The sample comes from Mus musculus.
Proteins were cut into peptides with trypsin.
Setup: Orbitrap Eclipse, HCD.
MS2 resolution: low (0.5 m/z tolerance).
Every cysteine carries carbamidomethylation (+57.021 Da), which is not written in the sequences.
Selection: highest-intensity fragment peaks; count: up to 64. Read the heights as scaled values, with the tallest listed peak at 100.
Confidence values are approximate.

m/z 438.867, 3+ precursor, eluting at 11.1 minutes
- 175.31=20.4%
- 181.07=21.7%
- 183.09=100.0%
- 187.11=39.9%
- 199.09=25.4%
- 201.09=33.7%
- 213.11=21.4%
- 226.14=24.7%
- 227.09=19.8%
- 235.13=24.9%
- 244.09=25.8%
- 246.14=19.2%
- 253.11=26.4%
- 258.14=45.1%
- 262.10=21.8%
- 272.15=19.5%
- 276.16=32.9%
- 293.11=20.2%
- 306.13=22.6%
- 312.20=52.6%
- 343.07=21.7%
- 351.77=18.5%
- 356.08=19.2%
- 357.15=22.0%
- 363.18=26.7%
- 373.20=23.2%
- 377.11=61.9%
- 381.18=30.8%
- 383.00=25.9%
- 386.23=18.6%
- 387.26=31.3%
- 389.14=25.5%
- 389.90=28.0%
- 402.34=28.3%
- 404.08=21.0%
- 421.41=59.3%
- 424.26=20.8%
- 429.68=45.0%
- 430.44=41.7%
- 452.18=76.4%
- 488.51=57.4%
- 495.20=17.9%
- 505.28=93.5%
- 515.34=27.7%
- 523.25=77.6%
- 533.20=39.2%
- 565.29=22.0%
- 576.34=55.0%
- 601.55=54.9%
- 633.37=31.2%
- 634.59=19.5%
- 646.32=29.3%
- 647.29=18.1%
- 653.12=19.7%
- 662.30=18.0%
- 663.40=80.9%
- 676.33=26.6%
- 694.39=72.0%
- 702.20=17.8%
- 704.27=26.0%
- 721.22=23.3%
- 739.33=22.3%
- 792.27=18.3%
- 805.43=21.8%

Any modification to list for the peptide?
No, nothing to report.

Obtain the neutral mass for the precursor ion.
1313.579 Da, where the mass equals 3 times (m/z − 1.00728).

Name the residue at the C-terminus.
The residue is arginine (R).

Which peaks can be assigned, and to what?
306.13 (y2), 377.11 (y3), 505.28 (y4), 576.34 (y5), 663.40 (y6), 253.11 (b2), 381.18 (b3), 452.18 (b4), 523.25 (b5), 262.10 (b5++), 739.33 (b7), 646.32 (y6-NH3), 235.13 (b2-H2O), 363.18 (b3-H2O), 495.20 (a5)

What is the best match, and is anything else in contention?
HDQAAESAQAMR
Assignment confidence: 99%
Competing matches: none

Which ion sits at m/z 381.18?
The ion b3 gives the peak at m/z 381.18; it corresponds to the first 3 residues (HDQ), charge 1+.

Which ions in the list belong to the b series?
b2, b3, b4, b5 and b7.